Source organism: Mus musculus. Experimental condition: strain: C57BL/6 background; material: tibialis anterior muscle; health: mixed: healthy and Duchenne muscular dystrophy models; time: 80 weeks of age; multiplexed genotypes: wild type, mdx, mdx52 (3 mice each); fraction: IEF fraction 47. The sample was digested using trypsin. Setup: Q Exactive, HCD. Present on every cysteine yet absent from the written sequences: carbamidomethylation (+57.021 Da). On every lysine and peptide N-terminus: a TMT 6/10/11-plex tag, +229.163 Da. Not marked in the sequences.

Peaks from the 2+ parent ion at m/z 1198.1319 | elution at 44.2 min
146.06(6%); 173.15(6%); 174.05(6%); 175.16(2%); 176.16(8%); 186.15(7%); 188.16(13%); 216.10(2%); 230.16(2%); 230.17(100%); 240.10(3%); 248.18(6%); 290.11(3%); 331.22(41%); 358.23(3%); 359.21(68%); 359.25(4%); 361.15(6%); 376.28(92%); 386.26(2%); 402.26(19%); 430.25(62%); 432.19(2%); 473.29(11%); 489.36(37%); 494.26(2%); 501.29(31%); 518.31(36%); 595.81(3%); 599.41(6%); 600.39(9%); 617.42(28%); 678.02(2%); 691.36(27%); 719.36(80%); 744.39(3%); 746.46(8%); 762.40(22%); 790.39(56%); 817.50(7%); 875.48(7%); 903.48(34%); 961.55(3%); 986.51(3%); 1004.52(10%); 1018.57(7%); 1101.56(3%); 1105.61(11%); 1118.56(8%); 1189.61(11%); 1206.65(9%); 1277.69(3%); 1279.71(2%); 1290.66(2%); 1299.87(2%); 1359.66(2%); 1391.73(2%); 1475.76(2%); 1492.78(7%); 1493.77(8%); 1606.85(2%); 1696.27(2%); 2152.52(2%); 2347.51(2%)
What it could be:
  EAAW[Dioxidation]AITNATSGGSAEQIK - 90%
Mods: dioxidation on W4
Elemental formula: C97[13C]8H169N25[15N]2O36
Calculated mass: 2394.2433 Da
Mass error: +2.5 ppm
Intensity explained: 87%
Protein: Importin subunit alpha-5 (Kpna1, Q60960)
Location: 399-417
Stretches of unproven order: G13-S14
Annotated peaks:
  230.17 tag ion
  376.28 y1+
  719.36 b4+
  359.21 b1+
  430.25 b2+
  790.39 b5+
  331.22 a1+
  489.36 y2+
  903.48 b6+
  501.29 b3+
  617.42 y3+
  691.36 a4+
  762.40 a5+
  402.26 a2+
  473.29 a3+
  1105.61 y9+
  1189.61 b9+
  1004.52 b7+
  1206.65 y10+
  600.39 y3-NH3+
  746.46 y4+
  1118.56 b8+
  1493.77 y13+ isotope
  1492.78 y13+
  817.50 y5+
  1018.57 y8+
  875.48 a6+
  361.15 int AAW[Dioxidation]
  599.41 y3-H2O+
  359.25 y1-NH3+
  1277.69 y11+
  290.11 int AW[Dioxidation]
  986.51 b7-H2O+
  961.55 y7+
  1475.76 y13-NH3+
  1391.73 y12+
  216.10 int TN
  1290.66 b10+
  432.19 int AAW[Dioxidation]A